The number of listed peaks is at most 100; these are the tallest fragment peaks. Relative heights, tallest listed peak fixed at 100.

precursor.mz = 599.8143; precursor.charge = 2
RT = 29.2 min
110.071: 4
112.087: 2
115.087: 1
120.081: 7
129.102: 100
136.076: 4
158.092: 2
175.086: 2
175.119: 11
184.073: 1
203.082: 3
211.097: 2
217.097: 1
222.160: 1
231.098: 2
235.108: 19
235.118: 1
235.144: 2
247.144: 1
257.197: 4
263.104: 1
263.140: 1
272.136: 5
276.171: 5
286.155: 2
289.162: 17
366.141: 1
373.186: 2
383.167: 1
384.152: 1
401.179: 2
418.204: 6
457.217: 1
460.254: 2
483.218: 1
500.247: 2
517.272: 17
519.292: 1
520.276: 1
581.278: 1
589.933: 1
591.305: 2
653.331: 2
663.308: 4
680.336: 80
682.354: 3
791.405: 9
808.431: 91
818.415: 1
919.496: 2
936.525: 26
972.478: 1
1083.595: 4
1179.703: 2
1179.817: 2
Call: DFKKYVENR (confidence 0.99)
Formula: C54H83N15O16 | Theoretical neutral mass: 1197.6142 Da | Share of listed intensity explained: 70% | Bond coverage: 8 of 8 | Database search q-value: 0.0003 | Protein: Krueppel-like factor 10 (KLF10, Q13118) | Residues: 55-63 | Species: Homo sapiens | Order taken from the database: none
Fragment ions:
R-NH3 immonium: 112.09
F immonium: 120.08
Y immonium: 136.08
y1-NH3+: 158.09
y1+: 175.12
a2+: 235.11
internal YV-CO: 235.14
internal KK: 257.20
b2+: 263.10
internal YV: 263.14
y2-NH3+: 272.14
internal FK: 276.17
y2+: 289.16
b3-H2O+: 373.19
y3-NH3+: 401.18
y3+: 418.20
y7-NH3++: 460.25
y4-NH3+: 500.25
y4+: 517.27
b4+: 519.29
internal KYVE: 520.28
precursor-NH3++: 591.31
y5-NH3+: 663.31
y5+: 680.34
b5+: 682.35
y6-NH3+: 791.41
y6+: 808.43
y7-NH3+: 919.50
y7+: 936.53
y8+: 1083.60

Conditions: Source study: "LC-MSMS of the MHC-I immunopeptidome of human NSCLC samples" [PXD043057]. Species sampled: Homo sapiens. Sample details: material: lung tumor tissue; clinical group: non-small cell lung carcinoma; extract: MHC class I immunoprecipitation (W6/32), eluted peptides. The peptides were not produced by a protease digestion step. Analysis was carried out on orbitrap.